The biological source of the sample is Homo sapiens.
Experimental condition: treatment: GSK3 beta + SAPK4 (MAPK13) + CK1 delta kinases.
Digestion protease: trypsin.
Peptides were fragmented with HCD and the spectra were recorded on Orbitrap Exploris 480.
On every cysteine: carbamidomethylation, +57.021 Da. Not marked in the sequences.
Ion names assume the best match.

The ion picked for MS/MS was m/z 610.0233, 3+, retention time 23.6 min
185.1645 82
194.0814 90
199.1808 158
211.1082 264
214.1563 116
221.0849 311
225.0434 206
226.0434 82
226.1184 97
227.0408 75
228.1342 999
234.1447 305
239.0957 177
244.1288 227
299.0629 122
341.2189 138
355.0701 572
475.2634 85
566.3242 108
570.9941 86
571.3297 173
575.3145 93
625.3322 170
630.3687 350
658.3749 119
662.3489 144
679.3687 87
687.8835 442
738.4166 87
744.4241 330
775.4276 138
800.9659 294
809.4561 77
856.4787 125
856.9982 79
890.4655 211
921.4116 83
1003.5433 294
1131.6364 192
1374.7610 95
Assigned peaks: 211.1082: b2-NH3, 228.1342: b2, 234.1447: y2, 244.1288: internal N(deam)K, 341.2189: b3, 566.3242: y10^2+, 575.3145: y5, 630.3687: y11^2+, 662.3489: y6, 679.3687: y12-NH3^2+, 687.8835: y12^2+, 744.4241: y13^2+, 775.4276: y7, 800.9659: y14^2+, 856.4787: y15-NH3^2+, 890.4655: y8, 1003.5433: y9, 1131.6364: y10, 1374.7610: y12
Candidate sequences: {"VQIIN(deam)KKLDLSNVQSK": "98%"}
Modifications: deamidation on N5; Elemental formula: C80H142N22O26; Monoisotopic mass: 1827.0466 Da; Explained intensity: 61%; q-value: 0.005; Protein match: Microtubule-associated protein tau (MAPT, P10636); Residues: 592-607; Taxon: Homo sapiens